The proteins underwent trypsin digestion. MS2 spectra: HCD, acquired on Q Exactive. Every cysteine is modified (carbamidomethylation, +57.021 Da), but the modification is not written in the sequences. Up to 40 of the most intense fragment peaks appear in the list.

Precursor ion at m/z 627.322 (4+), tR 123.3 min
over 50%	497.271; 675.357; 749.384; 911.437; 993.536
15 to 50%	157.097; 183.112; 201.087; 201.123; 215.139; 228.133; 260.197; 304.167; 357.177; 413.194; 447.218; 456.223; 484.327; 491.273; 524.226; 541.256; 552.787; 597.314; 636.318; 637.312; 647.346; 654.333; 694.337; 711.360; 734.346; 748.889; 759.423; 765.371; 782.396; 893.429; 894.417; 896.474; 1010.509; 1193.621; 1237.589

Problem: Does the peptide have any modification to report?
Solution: No reportable modification.

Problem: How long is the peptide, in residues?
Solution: Number of residues: 23.

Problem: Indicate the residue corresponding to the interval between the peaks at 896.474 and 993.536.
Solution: The step is 97.062; proline (P) has residue mass 97.053 and matches it.

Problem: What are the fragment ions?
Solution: 260.197: y2 +IK, 759.423: y7, 896.474: y8 +H, 993.536: y9 +P, 497.271: y9^2, 1193.621: y11 +AE, 597.314: y11^2, 675.357: y13^2 +GV, 748.889: y14^2 +F, 413.194: b3 +QFH, 541.256: b4 +Q, 654.333: b5 +I, 711.360: b6 +G, 782.396: b7 +A, 911.437: b8 +E, 456.223: b8^2, 1010.509: b9 +V, 552.787: y10-H2O^2, 524.226: b4-NH3, 636.318: b5-H2O, 637.312: b5-NH3, 694.337: b6-NH3, 765.371: b7-NH3, 893.429: b8-H2O, 894.417: b8-NH3, 447.218: b8-H2O^2, 157.097: GV internal, 201.087: AE internal, 228.133: GVA internal, 304.167: VFG internal, 357.177: GAEV internal

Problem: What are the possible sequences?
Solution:
* QFHQIGAEVFGVAEPHADAEIIK (high, 99%)